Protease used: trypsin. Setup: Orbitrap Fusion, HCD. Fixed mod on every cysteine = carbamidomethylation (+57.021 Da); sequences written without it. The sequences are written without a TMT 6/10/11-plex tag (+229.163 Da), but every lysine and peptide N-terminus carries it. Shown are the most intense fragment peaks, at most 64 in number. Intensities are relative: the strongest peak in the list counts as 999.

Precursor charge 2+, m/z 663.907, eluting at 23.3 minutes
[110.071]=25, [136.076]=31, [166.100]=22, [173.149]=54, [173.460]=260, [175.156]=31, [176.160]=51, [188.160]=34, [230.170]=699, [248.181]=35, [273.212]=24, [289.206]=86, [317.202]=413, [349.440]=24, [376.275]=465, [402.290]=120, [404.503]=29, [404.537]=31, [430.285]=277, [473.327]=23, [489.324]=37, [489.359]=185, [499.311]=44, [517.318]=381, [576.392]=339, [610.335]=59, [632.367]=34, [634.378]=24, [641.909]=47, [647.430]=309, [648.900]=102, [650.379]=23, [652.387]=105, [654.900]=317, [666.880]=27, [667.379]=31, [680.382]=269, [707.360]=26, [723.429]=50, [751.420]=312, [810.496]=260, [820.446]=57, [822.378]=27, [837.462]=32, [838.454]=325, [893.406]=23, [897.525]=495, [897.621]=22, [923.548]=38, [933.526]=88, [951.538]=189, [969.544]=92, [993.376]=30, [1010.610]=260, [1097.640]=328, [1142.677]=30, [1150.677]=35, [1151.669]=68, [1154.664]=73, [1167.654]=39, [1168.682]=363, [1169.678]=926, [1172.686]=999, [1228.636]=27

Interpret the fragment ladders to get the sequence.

Precursor: m/z 663.907; charge: 2+; neutral mass: 1325.799 Da.

y series from the C-terminal end, starting value H2O + H+ (19.018):
y1 376.275: +357.257 = K(+229.16)
y2 489.359: +113.084 = L/I
y3 576.392: +87.033 = S
y4 647.430: +71.038 = A
y5 810.496: +163.066 = Y
y6 897.525: +87.029 = S
y7 1010.610: +113.085 = L/I
From the last y ion up to MH+: 316.20 = S with the terminal +229.16

b ladder (N-terminus first), start = proton (1.007):
b1 317.202: +316.195 = S with the terminal +229.16
b2 430.285: +113.083 = L/I
b3 517.318: +87.033 = S
b4 680.382: +163.064 = Y
b5 751.420: +71.038 = A
b6 838.454: +87.034 = S
b7 951.538: +113.084 = L/I
Spacing between the final b ion and MH+ minus water: 357.26 = K(+229.16)

The match is the peptide SLSYASLK. Its calculated mass is 1325.796 Da. Caveat: nothing in these steps tells L from I.

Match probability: 0.99
What each peak is: 136.076: Y immonium, 230.170: tag ion, 289.206: a1, 317.202: b1, 376.275: y1, 402.290: a2, 430.285: b2, 489.324: a3, 489.359: y2, 499.311: b3-H2O, 517.318: b3, 576.392: y3, 647.430: y4, 652.387: a4, 654.900: p-H2O(2+), 680.382: b4, 723.429: a5, 751.420: b5, 810.496: y5, 820.446: b6-H2O, 838.454: b6, 897.525: y6, 933.526: b7-H2O, 951.538: b7, 1010.610: y7